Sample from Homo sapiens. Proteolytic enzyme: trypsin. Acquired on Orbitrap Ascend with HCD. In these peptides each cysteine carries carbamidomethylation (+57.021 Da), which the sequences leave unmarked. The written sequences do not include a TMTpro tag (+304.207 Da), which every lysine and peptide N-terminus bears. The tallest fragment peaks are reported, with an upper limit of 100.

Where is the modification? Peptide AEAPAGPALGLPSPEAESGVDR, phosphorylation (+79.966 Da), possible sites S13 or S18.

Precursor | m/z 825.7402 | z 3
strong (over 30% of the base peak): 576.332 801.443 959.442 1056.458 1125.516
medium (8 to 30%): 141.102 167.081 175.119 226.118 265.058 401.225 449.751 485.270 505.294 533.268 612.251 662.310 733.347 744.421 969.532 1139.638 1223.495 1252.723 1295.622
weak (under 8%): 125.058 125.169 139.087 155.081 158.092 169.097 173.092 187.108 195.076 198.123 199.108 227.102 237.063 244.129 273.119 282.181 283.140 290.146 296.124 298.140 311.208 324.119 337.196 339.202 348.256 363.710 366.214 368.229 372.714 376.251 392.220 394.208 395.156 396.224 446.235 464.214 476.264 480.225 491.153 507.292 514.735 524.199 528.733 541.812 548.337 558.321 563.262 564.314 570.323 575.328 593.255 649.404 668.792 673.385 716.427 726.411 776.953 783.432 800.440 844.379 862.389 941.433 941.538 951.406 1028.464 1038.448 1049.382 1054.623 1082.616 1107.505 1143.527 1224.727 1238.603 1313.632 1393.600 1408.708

The site of modification is S13; the peptide is AEAPAGPALGLPS(+79.97)PEAESGVDR. Modification at S13 explains y5+ at 533.268, y7+ at 733.347 and y9+ at 959.442; modification at S18 does not.

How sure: firm
Identified fragments: internal-AP-CO = 141.102, internal-GP = 155.081, y1-NH3+ = 158.092, internal-AP = 169.097, y1+ = 175.119, internal-PE-CO = 199.108, internal-PAG = 226.118, internal-PE = 227.102, internal-PS(+79.97)-CO = 237.063, internal-SGV = 244.129, internal-PS(+79.97) = 265.058, y2-NH3+ = 273.119, internal-PAL = 282.181, y2+ = 290.146, internal-EAP = 298.140, internal-GPAL = 339.202, a1+ = 348.256, b1+ = 376.251, internal-PAGPA = 394.208, y4+ = 446.235, y9++ = 480.225, internal-PS(+79.97)PE = 491.153, b2+ = 505.294, internal-PAGPAL = 507.292, y10-H3PO4++ = 514.735, y5+ = 533.268, a3+ = 548.337, b3-H2O+ = 558.321, y11-H3PO4++ = 563.262, b3+ = 576.332, y11++ = 612.251, y6+ = 662.310, y12++ = 668.792, b4+ = 673.385, a5+ = 716.427, b5-H2O+ = 726.411, y7+ = 733.347, b5+ = 744.421, b6-H2O+ = 783.432, b6+ = 801.443, y8-H2O+ = 844.379, y8+ = 862.389, y9-H2O+ = 941.433, a8+ = 941.538, y9+ = 959.442, b8+ = 969.532, y10-H3PO4+ = 1028.464, a9+ = 1054.623, b9+ = 1082.616, y11-H3PO4+ = 1125.516, b10+ = 1139.638, y11+ = 1223.495, a11+ = 1224.727, y12-H3PO4+ = 1238.603, b11+ = 1252.723, y13-H3PO4+ = 1295.622, y13+ = 1393.600, y14-H3PO4+ = 1408.708